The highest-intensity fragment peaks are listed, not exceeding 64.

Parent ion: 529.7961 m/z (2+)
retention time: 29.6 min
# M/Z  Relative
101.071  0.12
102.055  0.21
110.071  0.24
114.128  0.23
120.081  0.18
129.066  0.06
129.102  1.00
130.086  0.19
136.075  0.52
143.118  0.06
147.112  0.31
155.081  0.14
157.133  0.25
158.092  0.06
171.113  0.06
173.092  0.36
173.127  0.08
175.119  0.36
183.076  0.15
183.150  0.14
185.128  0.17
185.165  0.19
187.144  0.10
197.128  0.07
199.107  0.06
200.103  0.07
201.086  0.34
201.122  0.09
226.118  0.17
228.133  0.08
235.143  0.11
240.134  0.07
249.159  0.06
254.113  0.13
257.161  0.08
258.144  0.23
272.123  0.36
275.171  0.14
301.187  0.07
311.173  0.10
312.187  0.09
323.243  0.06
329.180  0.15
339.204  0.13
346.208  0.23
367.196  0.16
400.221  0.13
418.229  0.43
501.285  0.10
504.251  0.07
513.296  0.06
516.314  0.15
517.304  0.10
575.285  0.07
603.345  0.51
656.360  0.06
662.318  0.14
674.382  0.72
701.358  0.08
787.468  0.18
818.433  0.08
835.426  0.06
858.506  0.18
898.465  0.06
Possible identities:
1. EAALASGLAQK: almost certain
Formula: C45H79N13O16
Theoretical neutral mass: 1057.5768 Da
Error: +0.8 ppm
Share of listed intensity explained: 57%
Backbone bonds with an ion: 8 of 10
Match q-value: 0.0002
Observed mass: 1057.578 Da
Peak assignments:
  101.071 immonium Q
  102.055 a1
  129.102 y1-18
  130.086 y1-17
  143.118 internal GL-28
  147.112 y1
  157.133 internal AL-28
  171.113 internal GL
  173.092 a2
  183.076 b2-18
  185.128 internal AL
  200.103 internal AQ
  201.086 b2
  254.113 b3-18
  257.161 y2-18
  258.144 y2-17
  272.123 b3
  275.171 y2
  329.180 y3-17
  346.208 y3
  367.196 b4-18
  516.314 y5
  603.345 y6
  674.382 y7
  787.468 y8
  858.506 y9

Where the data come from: The digest was prepared with trypsin. Acquisition was done on Q Exactive HF.